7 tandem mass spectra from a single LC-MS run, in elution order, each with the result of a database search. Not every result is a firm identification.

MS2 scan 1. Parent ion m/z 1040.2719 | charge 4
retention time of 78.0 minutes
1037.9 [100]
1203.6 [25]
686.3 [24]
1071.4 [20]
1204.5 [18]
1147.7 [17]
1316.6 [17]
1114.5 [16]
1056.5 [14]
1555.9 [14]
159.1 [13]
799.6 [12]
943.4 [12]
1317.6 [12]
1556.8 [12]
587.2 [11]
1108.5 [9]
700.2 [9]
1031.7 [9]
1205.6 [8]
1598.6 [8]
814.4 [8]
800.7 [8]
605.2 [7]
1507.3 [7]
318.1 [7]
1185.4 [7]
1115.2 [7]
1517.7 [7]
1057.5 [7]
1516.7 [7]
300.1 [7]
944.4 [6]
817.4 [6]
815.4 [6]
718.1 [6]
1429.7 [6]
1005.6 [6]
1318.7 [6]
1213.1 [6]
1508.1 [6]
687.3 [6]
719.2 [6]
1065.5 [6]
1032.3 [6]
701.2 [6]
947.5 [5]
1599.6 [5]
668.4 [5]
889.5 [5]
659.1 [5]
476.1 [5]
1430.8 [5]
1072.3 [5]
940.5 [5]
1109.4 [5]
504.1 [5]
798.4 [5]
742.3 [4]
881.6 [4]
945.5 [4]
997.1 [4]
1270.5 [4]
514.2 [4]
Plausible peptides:
  DSDWTLVETPPGEEQAKQN[Deamidated]ANSQLSILFIEKPQGGTVK isolated at M+2 (very low, 25%)
  DSDWTLVETPPGEEQAKQNAN[Deamidated]SQLSILFIEKPQGGTVK isolated at M+2 (very low, 25%)
  DSDWTLVETPPGEEQAKQNANSQLSILFIEKPQGGTVK isolated at M+3 (very low, 10%)
  DSDWTLVETPPGEEQAKQ[Deamidated]NANSQLSILFIEKPQGGTVK isolated at M+2 (very low, 10%)
Deamidation and a 13C precursor both add about 1 Da.
Peak annotations (first sequence):
1037.9 [100] (unassigned)
1203.6 [25] (y11)
686.3 [24] (y7)
1071.4 [20] (unassigned)
1204.5 [18] (y11 isotope)
1147.7 [17] (b21-H2O++)
1316.6 [17] (y12)
1114.5 [16] (unassigned)
1056.5 [14] (y10)
1555.9 [14] (unassigned)
159.1 [13] (immonium W)
799.6 [12] (unassigned)
943.4 [12] (y9)
1317.6 [12] (y12 isotope)
1556.8 [12] (unassigned)
587.2 [11] (b5-H2O)
1108.5 [9] (unassigned)
700.2 [9] (b6-H2O)
1031.7 [9] (unassigned)
1205.6 [8] (unassigned)
1598.6 [8] (b29-H2O++ or b29-NH3++)
814.4 [8] (y8)
800.7 [8] (unassigned)
605.2 [7] (b5)
1507.3 [7] (unassigned)
318.1 [7] (b3)
1185.4 [7] (unassigned)
1115.2 [7] (unassigned)
1517.7 [7] (y14 isotope)
1057.5 [7] (y10 isotope)
1516.7 [7] (y14)
300.1 [7] (unassigned)
944.4 [6] (y9 isotope)
817.4 [6] (b7)
815.4 [6] (unassigned)
718.1 [6] (b6)
1429.7 [6] (unassigned)
1005.6 [6] (unassigned)
1318.7 [6] (unassigned)
1213.1 [6] (unassigned)
1508.1 [6] (unassigned)
687.3 [6] (y7 isotope)
719.2 [6] (unassigned)
1065.5 [6] (unassigned)
1032.3 [6] (unassigned)
701.2 [6] (unassigned)
947.5 [5] (unassigned)
1599.6 [5] (unassigned)
668.4 [5] (unassigned)
889.5 [5] (unassigned)
659.1 [5] (unassigned)
476.1 [5] (unassigned)
1430.8 [5] (unassigned)
1072.3 [5] (unassigned)
940.5 [5] (unassigned)
1109.4 [5] (unassigned)
504.1 [5] (b4)
798.4 [5] (unassigned)
742.3 [4] (unassigned)
881.6 [4] (unassigned)
945.5 [4] (unassigned)
997.1 [4] (unassigned)
1270.5 [4] (unassigned)
514.2 [4] (unassigned)

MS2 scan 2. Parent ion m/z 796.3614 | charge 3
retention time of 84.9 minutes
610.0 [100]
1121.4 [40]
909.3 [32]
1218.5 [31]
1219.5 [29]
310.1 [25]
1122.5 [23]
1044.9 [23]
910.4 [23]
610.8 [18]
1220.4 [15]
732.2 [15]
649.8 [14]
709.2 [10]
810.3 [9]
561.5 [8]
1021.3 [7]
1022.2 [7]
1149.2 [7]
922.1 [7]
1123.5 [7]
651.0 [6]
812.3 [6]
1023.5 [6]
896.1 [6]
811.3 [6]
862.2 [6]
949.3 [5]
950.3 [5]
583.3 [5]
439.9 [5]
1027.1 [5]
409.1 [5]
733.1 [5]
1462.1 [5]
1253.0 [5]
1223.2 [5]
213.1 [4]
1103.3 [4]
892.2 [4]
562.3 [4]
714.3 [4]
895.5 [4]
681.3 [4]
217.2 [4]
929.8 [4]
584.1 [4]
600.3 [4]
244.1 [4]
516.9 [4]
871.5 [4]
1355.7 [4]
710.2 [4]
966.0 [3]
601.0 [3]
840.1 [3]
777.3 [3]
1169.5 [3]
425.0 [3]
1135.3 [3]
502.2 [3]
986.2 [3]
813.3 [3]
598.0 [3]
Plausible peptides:
  EEVDQMFAAFPPDVTGN[Deamidated]LDYK (low, 40%)
  EEVDQMFAAFPPDVTGNLDYK isolated at M+1 (very low, 10%)
Deamidation and a 13C precursor both add about 1 Da.
Peak annotations (first sequence):
610.0 [100] (y11++)
1121.4 [40] (b20++)
909.3 [32] (unassigned)
1218.5 [31] (unassigned)
1219.5 [29] (unassigned)
310.1 [25] (y2)
1122.5 [23] (unassigned)
1044.9 [23] (unassigned)
910.4 [23] (y8)
610.8 [18] (unassigned)
1220.4 [15] (unassigned)
732.2 [15] (b6)
649.8 [14] (unassigned)
709.2 [10] (unassigned)
810.3 [9] (unassigned)
561.5 [8] (y10++)
1021.3 [7] (b9)
1022.2 [7] (unassigned)
1149.2 [7] (unassigned)
922.1 [7] (unassigned)
1123.5 [7] (unassigned)
651.0 [6] (unassigned)
812.3 [6] (unassigned)
1023.5 [6] (unassigned)
896.1 [6] (unassigned)
811.3 [6] (unassigned)
862.2 [6] (b7-NH3)
949.3 [5] (unassigned)
950.3 [5] (unassigned)
583.3 [5] (unassigned)
439.9 [5] (unassigned)
1027.1 [5] (unassigned)
409.1 [5] (unassigned)
733.1 [5] (b6 isotope)
1462.1 [5] (unassigned)
1253.0 [5] (unassigned)
1223.2 [5] (unassigned)
213.1 [4] (y3++)
1103.3 [4] (unassigned)
892.2 [4] (unassigned)
562.3 [4] (unassigned)
714.3 [4] (b6-H2O)
895.5 [4] (unassigned)
681.3 [4] (unassigned)
217.2 [4] (unassigned)
929.8 [4] (unassigned)
584.1 [4] (unassigned)
600.3 [4] (unassigned)
244.1 [4] (unassigned)
516.9 [4] (unassigned)
871.5 [4] (unassigned)
1355.7 [4] (unassigned)
710.2 [4] (unassigned)
966.0 [3] (unassigned)
601.0 [3] (unassigned)
840.1 [3] (unassigned)
777.3 [3] (unassigned)
1169.5 [3] (unassigned)
425.0 [3] (unassigned)
1135.3 [3] (unassigned)
502.2 [3] (unassigned)
986.2 [3] (unassigned)
813.3 [3] (unassigned)
598.0 [3] (unassigned)

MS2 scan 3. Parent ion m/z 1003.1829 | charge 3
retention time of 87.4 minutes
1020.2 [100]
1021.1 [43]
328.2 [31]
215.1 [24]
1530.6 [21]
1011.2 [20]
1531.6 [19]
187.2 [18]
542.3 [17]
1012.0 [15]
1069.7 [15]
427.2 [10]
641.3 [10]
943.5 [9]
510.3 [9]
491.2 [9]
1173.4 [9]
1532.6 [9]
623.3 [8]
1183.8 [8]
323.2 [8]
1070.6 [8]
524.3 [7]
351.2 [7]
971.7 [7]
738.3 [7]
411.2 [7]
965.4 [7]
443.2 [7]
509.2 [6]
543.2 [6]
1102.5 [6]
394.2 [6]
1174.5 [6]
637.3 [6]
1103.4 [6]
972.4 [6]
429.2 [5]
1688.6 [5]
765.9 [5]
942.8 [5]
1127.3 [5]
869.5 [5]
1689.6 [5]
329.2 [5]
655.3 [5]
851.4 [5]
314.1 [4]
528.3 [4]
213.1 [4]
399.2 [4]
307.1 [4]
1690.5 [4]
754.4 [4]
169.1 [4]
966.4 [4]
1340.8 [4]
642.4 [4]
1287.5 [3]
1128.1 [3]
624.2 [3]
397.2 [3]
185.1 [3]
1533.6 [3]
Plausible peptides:
  TIIVDVLDVPGPVGTPFLAHN[Deamidated]LTNESC[Carbamidomethyl]K (medium, 80%)
  TIIVDVLDVPGPVGTPFLAHNLTNESC[Carbamidomethyl]K isolated at M+1 (very low, 10%)
Deamidation and a 13C precursor both add about 1 Da.
Peak annotations (first sequence):
1020.2 [100] (y19++)
1021.1 [43] (unassigned)
328.2 [31] (b3)
215.1 [24] (b2)
1530.6 [21] (unassigned)
1011.2 [20] (unassigned)
1531.6 [19] (unassigned)
187.2 [18] (a2)
542.3 [17] (b5)
1012.0 [15] (unassigned)
1069.7 [15] (unassigned)
427.2 [10] (b4)
641.3 [10] (b6)
943.5 [9] (y17++)
510.3 [9] (unassigned)
491.2 [9] (unassigned)
1173.4 [9] (unassigned)
1532.6 [9] (unassigned)
623.3 [8] (b6-H2O)
1183.8 [8] (y22++)
323.2 [8] (unassigned)
1070.6 [8] (unassigned)
524.3 [7] (b5-H2O)
351.2 [7] (unassigned)
971.7 [7] (unassigned)
738.3 [7] (y6)
411.2 [7] (unassigned)
965.4 [7] (unassigned)
443.2 [7] (unassigned)
509.2 [6] (unassigned)
543.2 [6] (b5 isotope)
1102.5 [6] (unassigned)
394.2 [6] (y3)
1174.5 [6] (unassigned)
637.3 [6] (y5)
1103.4 [6] (unassigned)
972.4 [6] (y18++)
429.2 [5] (unassigned)
1688.6 [5] (unassigned)
765.9 [5] (unassigned)
942.8 [5] (unassigned)
1127.3 [5] (unassigned)
869.5 [5] (b8)
1689.6 [5] (unassigned)
329.2 [5] (unassigned)
655.3 [5] (unassigned)
851.4 [5] (unassigned)
314.1 [4] (unassigned)
528.3 [4] (unassigned)
213.1 [4] (unassigned)
399.2 [4] (a4)
307.1 [4] (y2)
1690.5 [4] (unassigned)
754.4 [4] (b7)
169.1 [4] (unassigned)
966.4 [4] (unassigned)
1340.8 [4] (y25++)
642.4 [4] (b6 isotope)
1287.5 [3] (y11)
1128.1 [3] (unassigned)
624.2 [3] (b6-H2O isotope)
397.2 [3] (unassigned)
185.1 [3] (unassigned)
1533.6 [3] (unassigned)

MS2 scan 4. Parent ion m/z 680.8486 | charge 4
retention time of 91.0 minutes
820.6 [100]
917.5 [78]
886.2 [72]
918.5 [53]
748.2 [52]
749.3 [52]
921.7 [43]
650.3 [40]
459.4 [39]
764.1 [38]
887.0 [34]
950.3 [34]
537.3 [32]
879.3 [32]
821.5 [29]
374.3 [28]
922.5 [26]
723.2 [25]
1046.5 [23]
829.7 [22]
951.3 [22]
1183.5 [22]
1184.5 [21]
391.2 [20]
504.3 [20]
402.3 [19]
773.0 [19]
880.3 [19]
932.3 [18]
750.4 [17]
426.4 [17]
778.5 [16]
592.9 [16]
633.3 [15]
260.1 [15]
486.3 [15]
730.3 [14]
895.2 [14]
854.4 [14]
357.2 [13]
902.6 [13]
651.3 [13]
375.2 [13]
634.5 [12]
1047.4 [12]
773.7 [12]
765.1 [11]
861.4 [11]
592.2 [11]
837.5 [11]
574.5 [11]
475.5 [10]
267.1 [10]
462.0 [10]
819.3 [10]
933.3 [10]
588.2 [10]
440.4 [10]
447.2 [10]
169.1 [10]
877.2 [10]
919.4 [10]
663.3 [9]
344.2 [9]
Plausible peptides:
  FDKIEDMAMLT[Dehydrated]FLHEPAVLYNLK (medium, 80%)
Peak annotations:
820.6 [100] (y14++ or y7)
917.5 [78] (y8)
886.2 [72] (y15++)
918.5 [53] (y8 isotope)
748.2 [52] (b6)
749.3 [52] (unassigned)
921.7 [43] (y16++)
650.3 [40] (y5)
459.4 [39] (y8++)
764.1 [38] (y13++)
887.0 [34] (unassigned)
950.3 [34] (b8)
537.3 [32] (y4)
879.3 [32] (b7)
821.5 [29] (unassigned)
374.3 [28] (unassigned)
922.5 [26] (unassigned)
723.2 [25] (unassigned)
1046.5 [23] (y9)
829.7 [22] (unassigned)
951.3 [22] (b8 isotope)
1183.5 [22] (y10)
1184.5 [21] (unassigned)
391.2 [20] (b3)
504.3 [20] (b4)
402.3 [19] (unassigned)
773.0 [19] (unassigned)
880.3 [19] (b7 isotope)
932.3 [18] (b8-H2O)
750.4 [17] (unassigned)
426.4 [17] (unassigned)
778.5 [16] (unassigned)
592.9 [16] (unassigned)
633.3 [15] (b5 or y5-NH3)
260.1 [15] (y2)
486.3 [15] (b4-H2O)
730.3 [14] (b6-H2O)
895.2 [14] (unassigned)
854.4 [14] (unassigned)
357.2 [13] (unassigned)
902.6 [13] (b15++)
651.3 [13] (y5 isotope)
375.2 [13] (unassigned)
634.5 [12] (unassigned)
1047.4 [12] (y9 isotope)
773.7 [12] (unassigned)
765.1 [11] (unassigned)
861.4 [11] (b7-H2O)
592.2 [11] (unassigned)
837.5 [11] (unassigned)
574.5 [11] (unassigned)
475.5 [10] (unassigned)
267.1 [10] (unassigned)
462.0 [10] (unassigned)
819.3 [10] (unassigned)
933.3 [10] (unassigned)
588.2 [10] (unassigned)
440.4 [10] (b7++)
447.2 [10] (unassigned)
169.1 [10] (unassigned)
877.2 [10] (unassigned)
919.4 [10] (unassigned)
663.3 [9] (unassigned)
344.2 [9] (unassigned)

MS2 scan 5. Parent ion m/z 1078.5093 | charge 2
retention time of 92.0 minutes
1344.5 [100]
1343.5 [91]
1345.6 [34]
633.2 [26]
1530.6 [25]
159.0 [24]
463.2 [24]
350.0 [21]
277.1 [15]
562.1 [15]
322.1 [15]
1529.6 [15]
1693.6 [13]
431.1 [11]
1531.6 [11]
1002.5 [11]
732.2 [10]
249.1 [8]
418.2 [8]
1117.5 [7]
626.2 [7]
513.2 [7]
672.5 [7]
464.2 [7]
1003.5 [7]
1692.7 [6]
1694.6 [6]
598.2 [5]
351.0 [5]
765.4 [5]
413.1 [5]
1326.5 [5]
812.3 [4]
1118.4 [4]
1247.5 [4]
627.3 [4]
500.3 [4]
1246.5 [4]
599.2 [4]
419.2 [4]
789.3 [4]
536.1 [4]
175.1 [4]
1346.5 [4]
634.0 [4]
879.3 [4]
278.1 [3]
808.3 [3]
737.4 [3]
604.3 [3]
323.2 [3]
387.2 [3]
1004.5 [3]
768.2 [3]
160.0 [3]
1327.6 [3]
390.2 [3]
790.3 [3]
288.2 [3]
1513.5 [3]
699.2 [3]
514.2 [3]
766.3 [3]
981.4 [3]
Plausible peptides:
  IYWYWPEDN[Deamidated]VC[Carbamidomethyl]ELVIR (medium, 80%)
Peak annotations:
1344.5 [100] (y11)
1343.5 [91] (unassigned)
1345.6 [34] (y11 isotope)
633.2 [26] (unassigned)
1530.6 [25] (y12)
159.0 [24] (immonium W)
463.2 [24] (b3)
350.0 [21] (unassigned)
277.1 [15] (b2)
562.1 [15] (unassigned)
322.1 [15] (unassigned)
1529.6 [15] (unassigned)
1693.6 [13] (y13)
431.1 [11] (unassigned)
1531.6 [11] (y12 isotope)
1002.5 [11] (unassigned)
732.2 [10] (unassigned)
249.1 [8] (a2)
418.2 [8] (unassigned)
1117.5 [7] (unassigned)
626.2 [7] (b4)
513.2 [7] (unassigned)
672.5 [7] (unassigned)
464.2 [7] (b3 isotope)
1003.5 [7] (unassigned)
1692.7 [6] (unassigned)
1694.6 [6] (y13 isotope)
598.2 [5] (a4)
351.0 [5] (unassigned)
765.4 [5] (unassigned)
413.1 [5] (unassigned)
1326.5 [5] (y11-H2O)
812.3 [4] (b5)
1118.4 [4] (unassigned)
1247.5 [4] (y10)
627.3 [4] (unassigned)
500.3 [4] (y4)
1246.5 [4] (unassigned)
599.2 [4] (unassigned)
419.2 [4] (unassigned)
789.3 [4] (y6)
536.1 [4] (unassigned)
175.1 [4] (y1)
1346.5 [4] (unassigned)
634.0 [4] (unassigned)
879.3 [4] (unassigned)
278.1 [3] (unassigned)
808.3 [3] (unassigned)
737.4 [3] (unassigned)
604.3 [3] (unassigned)
323.2 [3] (unassigned)
387.2 [3] (y3)
1004.5 [3] (unassigned)
768.2 [3] (unassigned)
160.0 [3] (unassigned)
1327.6 [3] (unassigned)
390.2 [3] (unassigned)
790.3 [3] (unassigned)
288.2 [3] (y2)
1513.5 [3] (unassigned)
699.2 [3] (unassigned)
514.2 [3] (unassigned)
766.3 [3] (unassigned)
981.4 [3] (unassigned)

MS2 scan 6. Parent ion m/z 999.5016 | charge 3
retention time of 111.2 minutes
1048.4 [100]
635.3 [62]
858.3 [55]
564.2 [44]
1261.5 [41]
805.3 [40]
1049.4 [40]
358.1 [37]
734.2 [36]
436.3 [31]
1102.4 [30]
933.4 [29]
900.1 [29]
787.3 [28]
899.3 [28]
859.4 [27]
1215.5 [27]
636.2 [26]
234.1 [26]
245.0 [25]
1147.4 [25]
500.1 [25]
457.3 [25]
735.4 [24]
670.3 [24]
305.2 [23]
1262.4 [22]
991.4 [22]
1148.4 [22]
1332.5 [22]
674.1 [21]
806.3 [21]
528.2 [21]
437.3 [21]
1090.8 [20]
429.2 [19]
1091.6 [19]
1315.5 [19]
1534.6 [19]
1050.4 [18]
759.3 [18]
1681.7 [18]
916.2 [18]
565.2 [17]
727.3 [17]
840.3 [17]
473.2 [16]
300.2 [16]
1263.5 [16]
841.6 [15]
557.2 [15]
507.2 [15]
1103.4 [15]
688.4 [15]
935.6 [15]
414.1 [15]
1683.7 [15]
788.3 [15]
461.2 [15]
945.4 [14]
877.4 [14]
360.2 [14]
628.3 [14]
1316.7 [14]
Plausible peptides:
  VSMELGGLAPFIVFDSANVDQAVAGAMASK isolated at M+1 (fairly high, 90%)
Order not fixed by the main ion series: V1-G7, P10-F11, D15-S16, S29-K30
Peak annotations:
1048.4 [100] (y11)
635.3 [62] (y7)
858.3 [55] (b9)
564.2 [44] (y6)
1261.5 [41] (y13)
805.3 [40] (y9)
1049.4 [40] (y11 isotope)
358.1 [37] (unassigned)
734.2 [36] (y8)
436.3 [31] (y4)
1102.4 [30] (b11)
933.4 [29] (y10)
900.1 [29] (unassigned)
787.3 [28] (b8)
899.3 [28] (unassigned)
859.4 [27] (b9 isotope)
1215.5 [27] (b12)
636.2 [26] (y7 isotope)
234.1 [26] (y2)
245.0 [25] (unassigned)
1147.4 [25] (y12)
500.1 [25] (unassigned)
457.3 [25] (unassigned)
735.4 [24] (unassigned)
670.3 [24] (unassigned)
305.2 [23] (y3)
1262.4 [22] (y13 isotope)
991.4 [22] (unassigned)
1148.4 [22] (y12 isotope)
1332.5 [22] (y14)
674.1 [21] (b7)
806.3 [21] (y9 isotope)
528.2 [21] (unassigned)
437.3 [21] (unassigned)
1090.8 [20] (unassigned)
429.2 [19] (b4-H2O)
1091.6 [19] (unassigned)
1315.5 [19] (y14-NH3)
1534.6 [19] (y16)
1050.4 [18] (unassigned)
759.3 [18] (unassigned)
1681.7 [18] (y17)
916.2 [18] (unassigned)
565.2 [17] (y6 isotope)
727.3 [17] (unassigned)
840.3 [17] (b9-H2O)
473.2 [16] (unassigned)
300.2 [16] (unassigned)
1263.5 [16] (unassigned)
841.6 [15] (y17++)
557.2 [15] (unassigned)
507.2 [15] (y5)
1103.4 [15] (b11 isotope)
688.4 [15] (unassigned)
935.6 [15] (unassigned)
414.1 [15] (unassigned)
1683.7 [15] (unassigned)
788.3 [15] (unassigned)
461.2 [15] (unassigned)
945.4 [14] (unassigned)
877.4 [14] (unassigned)
360.2 [14] (unassigned)
628.3 [14] (unassigned)
1316.7 [14] (unassigned)

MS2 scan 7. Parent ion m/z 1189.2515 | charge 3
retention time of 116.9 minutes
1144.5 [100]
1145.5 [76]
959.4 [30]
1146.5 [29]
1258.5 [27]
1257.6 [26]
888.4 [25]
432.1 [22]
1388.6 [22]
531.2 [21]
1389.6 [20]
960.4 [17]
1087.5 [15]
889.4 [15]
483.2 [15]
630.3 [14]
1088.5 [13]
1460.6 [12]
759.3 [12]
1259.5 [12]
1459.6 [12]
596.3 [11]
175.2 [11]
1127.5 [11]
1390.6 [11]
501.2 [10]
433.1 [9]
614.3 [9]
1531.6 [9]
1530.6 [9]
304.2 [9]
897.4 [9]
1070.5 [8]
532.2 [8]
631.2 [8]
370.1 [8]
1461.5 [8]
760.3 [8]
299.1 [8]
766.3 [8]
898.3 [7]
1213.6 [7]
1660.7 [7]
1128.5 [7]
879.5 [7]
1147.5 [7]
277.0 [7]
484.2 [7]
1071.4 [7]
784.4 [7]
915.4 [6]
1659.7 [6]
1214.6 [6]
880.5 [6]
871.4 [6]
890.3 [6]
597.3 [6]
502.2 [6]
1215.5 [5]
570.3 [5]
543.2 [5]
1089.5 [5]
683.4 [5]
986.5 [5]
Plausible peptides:
  ASGATILSTLANLEGEETFEAAMLGQ[Deamidated]AEEVVQER (low, 40%)
  ASGATILSTLANLEGEETFEAAMLGQAEEVVQER isolated at M+1 (very low, 35%)
  ASGATILSTLAN[Deamidated]LEGEETFEAAMLGQAEEVVQER (very low, 5%)
  ASGATILSTLANLEGEETFEAAMLGQAEEVVQ[Deamidated]ER (very low, 5%)
Peak annotations (first sequence):
1144.5 [100] (unassigned)
1145.5 [76] (y10)
959.4 [30] (y8)
1146.5 [29] (y10 isotope)
1258.5 [27] (y11)
1257.6 [26] (unassigned)
888.4 [25] (y7)
432.1 [22] (y3)
1388.6 [22] (unassigned)
531.2 [21] (y4)
1389.6 [20] (y12)
960.4 [17] (y8 isotope)
1087.5 [15] (unassigned)
889.4 [15] (y7 isotope)
483.2 [15] (b6-H2O)
630.3 [14] (y5)
1088.5 [13] (y9)
1460.6 [12] (y13)
759.3 [12] (y6)
1259.5 [12] (y11 isotope)
1459.6 [12] (b29-H2O++)
596.3 [11] (b7-H2O)
175.2 [11] (y1)
1127.5 [11] (y10-H2O)
1390.6 [11] (y12 isotope)
501.2 [10] (b6)
433.1 [9] (unassigned)
614.3 [9] (b7)
1531.6 [9] (y14)
1530.6 [9] (unassigned)
304.2 [9] (y2)
897.4 [9] (b10-H2O)
1070.5 [8] (y9-H2O)
532.2 [8] (y4 isotope)
631.2 [8] (unassigned)
370.1 [8] (b5-H2O)
1461.5 [8] (y13 isotope)
760.3 [8] (y6 isotope)
299.1 [8] (unassigned)
766.3 [8] (y14++)
898.3 [7] (unassigned)
1213.6 [7] (b13)
1660.7 [7] (y15)
1128.5 [7] (unassigned)
879.5 [7] (unassigned)
1147.5 [7] (unassigned)
277.0 [7] (unassigned)
484.2 [7] (unassigned)
1071.4 [7] (unassigned)
784.4 [7] (b9-H2O)
915.4 [6] (b10)
1659.7 [6] (unassigned)
1214.6 [6] (b13 isotope)
880.5 [6] (unassigned)
871.4 [6] (unassigned)
890.3 [6] (unassigned)
597.3 [6] (b7-H2O isotope)
502.2 [6] (unassigned)
1215.5 [5] (unassigned)
570.3 [5] (unassigned)
543.2 [5] (unassigned)
1089.5 [5] (y9 isotope)
683.4 [5] (b8-H2O)
986.5 [5] (b11)

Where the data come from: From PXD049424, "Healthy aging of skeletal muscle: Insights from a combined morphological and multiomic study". The sample analysed here came from Homo sapiens. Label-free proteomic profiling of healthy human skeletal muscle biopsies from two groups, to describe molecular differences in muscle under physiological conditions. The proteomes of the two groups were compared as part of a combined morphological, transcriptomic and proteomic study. The sample: material: skeletal muscle biopsy; clinical group: healthy (no neuromuscular disorder); extract: whole tissue protein lysate, tryptic digest. Protease: trypsin. Instrument used: Orbitrap Fusion Lumos. Fragmentation used: HCD. Fragment masses are of low resolution, good to about 0.5 m/z.